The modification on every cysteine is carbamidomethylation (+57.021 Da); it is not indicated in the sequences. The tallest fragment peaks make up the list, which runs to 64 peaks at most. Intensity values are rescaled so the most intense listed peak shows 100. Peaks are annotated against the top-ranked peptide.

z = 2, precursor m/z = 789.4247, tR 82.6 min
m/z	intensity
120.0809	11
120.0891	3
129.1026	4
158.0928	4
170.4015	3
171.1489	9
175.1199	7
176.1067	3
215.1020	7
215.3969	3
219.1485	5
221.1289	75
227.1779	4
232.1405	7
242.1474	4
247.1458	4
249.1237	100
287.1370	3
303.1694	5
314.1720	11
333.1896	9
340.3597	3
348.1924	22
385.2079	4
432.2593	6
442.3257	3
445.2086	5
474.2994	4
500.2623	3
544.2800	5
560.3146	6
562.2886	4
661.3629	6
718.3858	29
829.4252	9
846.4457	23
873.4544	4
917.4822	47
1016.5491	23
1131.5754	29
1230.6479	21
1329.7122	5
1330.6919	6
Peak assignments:
175.12 y1 +R
232.14 y2 +G
333.19 y3 +T
432.26 y4 +V
560.31 y5 +Q
718.39 y7 +GT
846.45 y8 +Q
1016.55 y10 +VA
1131.58 y11 +D
1230.65 y12 +V
1329.71 y13 +V
249.12 b2 +TF
348.19 b3 +V
562.29 b5 +VD
661.36 b6 +V
917.48 b9 +AQG
158.09 y1-NH3
829.43 y8-NH3
500.26 y10-NH3²⁺
544.28 b5-H2O
221.13 a2
215.10 VD internal
219.15 FV-CO internal
247.15 FV internal
287.14 QGT internal
314.17 VVD internal
385.21 VDVA internal
120.08 Imm-F
Hits:
  TFVVDVAQGTQVTGR (prob. 99%)
Monoisotopic mass: 1576.8209 Da
Cleavages seen: 13 of 14
Protein: Proliferation-associated protein 2G4 (PA2G4, Q9UQ80)
Protein positions: 124-138
Taxon: Homo sapiens
Cleavage: one end was not made by the enzyme
Residues whose order the peaks leave open: T1-F2

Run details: In terms of species, the sample is from Homo sapiens. Enzyme used for proteolysis: trypsin. Recorded with HCD fragmentation (instrument: Q Exactive).